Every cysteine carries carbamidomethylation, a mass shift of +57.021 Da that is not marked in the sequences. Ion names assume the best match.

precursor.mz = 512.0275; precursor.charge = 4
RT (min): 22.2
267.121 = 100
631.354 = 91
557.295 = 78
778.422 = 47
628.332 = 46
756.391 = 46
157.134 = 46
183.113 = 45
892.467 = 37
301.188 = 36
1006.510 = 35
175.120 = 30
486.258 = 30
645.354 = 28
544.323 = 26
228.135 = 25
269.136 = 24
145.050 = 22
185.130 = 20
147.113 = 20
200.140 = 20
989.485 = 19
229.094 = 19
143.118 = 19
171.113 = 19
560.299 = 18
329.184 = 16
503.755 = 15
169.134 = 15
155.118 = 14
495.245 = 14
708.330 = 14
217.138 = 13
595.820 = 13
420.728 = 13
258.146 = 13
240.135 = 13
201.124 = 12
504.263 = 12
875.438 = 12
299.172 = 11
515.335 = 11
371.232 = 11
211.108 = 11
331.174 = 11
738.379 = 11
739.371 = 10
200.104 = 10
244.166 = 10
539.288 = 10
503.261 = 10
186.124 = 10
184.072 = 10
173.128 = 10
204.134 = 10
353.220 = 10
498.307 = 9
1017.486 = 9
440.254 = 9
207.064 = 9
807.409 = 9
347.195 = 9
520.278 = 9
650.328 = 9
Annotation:
y1 147.113
y2 204.134
y3 301.188
y5 544.323
y6 631.354
y7 778.422
y8 892.467
y9 1006.510
y9++ 503.755
y10++ 560.299
y11++ 595.820
y12++ 645.354
b2 258.146
b3 371.232
b4 486.258
b5 557.295
b6 628.332
b7 756.391
y2-H2O 186.124
y8-NH3 875.438
y9-NH3 989.485
y9-NH3++ 495.245
b2-H2O 240.135
b3-H2O 353.220
b5-H2O 539.288
b7-H2O 738.379
b7-NH3 739.371
internal VA-CO 143.118
internal AL-CO 157.134
internal VA 171.113
internal AL 185.130
internal AQ 200.104
internal QV-CO 200.140
internal QV 228.135
internal NN 229.094
internal AQV 299.172
internal SSR 331.174
Assignment: KELDAAQVALNNFSSRPGK [confident]
Modified residues: none
Molecular formula: C88H145N27O29
Monoisotopic mass: 2044.0702 Da
Explained intensity: 66%
Cleavages seen: 16 of 18
Protein match: Putative dihem cytochrome c (NITMOv2_0741, A0A0K2G990)
Position in protein: 202-220
Species: Nitrospira moscoviensis
Stretches of unproven order: K1-E2, S15-R16

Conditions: Sampled organism(s): Nitrospira moscoviensis. Sample conditions: strain: M-1; genome: NZ_CP011801.1; material: cells; medium: NOB mineral salts medium with nitrite; setting: membrane bioreactor, steady state; extract: membrane protein fraction (DDM solubilised). Proteolysis: trypsin. These spectra were measured on Q Exactive.